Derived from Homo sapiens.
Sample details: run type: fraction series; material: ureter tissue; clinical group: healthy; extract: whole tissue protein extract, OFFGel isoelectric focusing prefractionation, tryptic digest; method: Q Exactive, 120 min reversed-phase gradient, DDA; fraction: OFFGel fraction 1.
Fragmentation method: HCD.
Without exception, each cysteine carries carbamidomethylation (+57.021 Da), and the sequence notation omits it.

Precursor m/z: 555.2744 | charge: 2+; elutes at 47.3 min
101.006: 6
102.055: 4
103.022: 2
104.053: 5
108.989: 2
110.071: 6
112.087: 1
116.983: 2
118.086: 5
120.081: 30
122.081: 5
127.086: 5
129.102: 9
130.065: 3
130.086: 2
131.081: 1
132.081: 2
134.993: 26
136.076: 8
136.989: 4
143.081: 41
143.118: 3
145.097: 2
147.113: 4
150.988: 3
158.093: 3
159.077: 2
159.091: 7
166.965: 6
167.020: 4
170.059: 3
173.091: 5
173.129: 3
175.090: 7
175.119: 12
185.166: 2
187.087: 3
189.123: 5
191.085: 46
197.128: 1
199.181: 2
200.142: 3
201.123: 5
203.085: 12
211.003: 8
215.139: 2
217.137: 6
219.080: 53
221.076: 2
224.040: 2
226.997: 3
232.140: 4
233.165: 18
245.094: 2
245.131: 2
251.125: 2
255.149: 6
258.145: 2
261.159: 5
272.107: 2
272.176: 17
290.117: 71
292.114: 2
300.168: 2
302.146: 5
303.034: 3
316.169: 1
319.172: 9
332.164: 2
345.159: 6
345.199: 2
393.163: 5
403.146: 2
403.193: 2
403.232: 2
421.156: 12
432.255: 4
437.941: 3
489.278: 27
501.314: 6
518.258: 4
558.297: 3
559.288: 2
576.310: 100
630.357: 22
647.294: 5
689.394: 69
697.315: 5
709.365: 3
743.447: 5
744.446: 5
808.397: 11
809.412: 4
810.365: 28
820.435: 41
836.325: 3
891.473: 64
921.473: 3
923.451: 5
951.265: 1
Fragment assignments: {"576.310": "y6", "290.117": "b3", "689.394": "y7", "891.473": "y9", "219.080": "b2", "191.085": "a2", "820.435": "y8", "489.278": "y5", "175.119": "y1", "203.085": "MA internal", "421.156": "b4", "319.172": "y3", "175.090": "MA-CO internal", "217.137": "MI-CO internal", "201.123": "IS internal", "104.053": "imm M", "393.163": "a4", "302.146": "y3-NH3", "232.140": "y2", "432.255": "y4", "158.093": "y1-NH3", "558.297": "y6-H2O", "173.129": "IS-CO internal", "403.146": "b4-H2O", "559.288": "y6-NH3", "245.131": "MI internal", "258.145": "ISG internal", "272.107": "b3-H2O", "332.164": "MIS internal", "345.199": "y7^2+", "316.169": "AMI internal", "112.087": "imm R-NH3"}
Proposed peptide: SMAMISGLSGR
Match confidence: 99%
Modifications: none
Error: -2.4 ppm
Intensity explained: 58%
Species: Homo sapiens
Measured neutral mass: 1108.534 Da